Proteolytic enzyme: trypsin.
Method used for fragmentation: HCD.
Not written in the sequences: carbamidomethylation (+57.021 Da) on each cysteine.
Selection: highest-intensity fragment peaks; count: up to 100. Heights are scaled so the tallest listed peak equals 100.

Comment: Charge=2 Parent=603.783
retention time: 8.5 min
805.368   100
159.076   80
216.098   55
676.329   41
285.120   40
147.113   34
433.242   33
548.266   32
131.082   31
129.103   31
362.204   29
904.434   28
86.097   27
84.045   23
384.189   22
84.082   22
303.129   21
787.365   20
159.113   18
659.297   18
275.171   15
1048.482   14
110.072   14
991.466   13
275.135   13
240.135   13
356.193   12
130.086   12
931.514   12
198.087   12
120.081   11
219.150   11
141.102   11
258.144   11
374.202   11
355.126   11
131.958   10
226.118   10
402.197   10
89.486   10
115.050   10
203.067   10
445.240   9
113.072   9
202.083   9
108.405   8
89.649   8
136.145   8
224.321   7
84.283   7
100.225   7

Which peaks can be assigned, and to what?
immonium E-18 = 84.05; immonium K-17 = 84.08; internal GG = 115.05; y1-18 = 129.10; y1-17 = 130.09; a2 = 131.08; y1 = 147.11; b2 = 159.08; b3-18 = 198.09; internal GGS = 202.08; b3 = 216.10; y2-17 = 258.14; a4 = 275.14; y2 = 275.17; b4-18 = 285.12; b4 = 303.13; y3 = 362.20; a5 = 374.20; b5-18 = 384.19; b5 = 402.20; y4 = 433.24; y5 = 548.27; b7 = 659.30; y6 = 676.33; y7-18 = 787.37; y7 = 805.37; y8 = 904.43; y9 = 991.47; y10 = 1048.48

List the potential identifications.
TGGSVEQDASQK [0.99]